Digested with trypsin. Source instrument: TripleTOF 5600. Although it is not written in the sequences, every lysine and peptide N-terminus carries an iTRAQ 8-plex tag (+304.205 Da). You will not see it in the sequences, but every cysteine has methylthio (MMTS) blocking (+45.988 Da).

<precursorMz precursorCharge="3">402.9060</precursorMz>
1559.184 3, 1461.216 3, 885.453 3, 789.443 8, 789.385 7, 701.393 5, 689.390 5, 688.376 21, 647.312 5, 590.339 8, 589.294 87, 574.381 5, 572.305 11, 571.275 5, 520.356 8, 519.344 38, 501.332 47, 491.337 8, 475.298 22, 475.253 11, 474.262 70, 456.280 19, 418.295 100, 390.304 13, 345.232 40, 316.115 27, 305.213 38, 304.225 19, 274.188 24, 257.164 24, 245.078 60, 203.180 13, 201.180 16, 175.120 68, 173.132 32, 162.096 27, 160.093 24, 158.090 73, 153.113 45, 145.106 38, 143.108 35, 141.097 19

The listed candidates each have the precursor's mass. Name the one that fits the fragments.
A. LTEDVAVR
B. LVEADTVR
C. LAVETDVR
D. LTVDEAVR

D, peptide LTVDEAVR.

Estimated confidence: 0.99
Annotation: y(1)-17 at 158.090 | y(1) at 175.120 | int. DE at 245.078 | y(2)-17 at 257.164 | y(2) at 274.188 | tag ion at 305.213 | int. DEA at 316.115 | a(1) at 390.304 | b(1) at 418.295 | y(4) at 474.262 | b(2)-18 at 501.332 | b(2) at 519.344 | y(5)-18 at 571.275 | y(5) at 589.294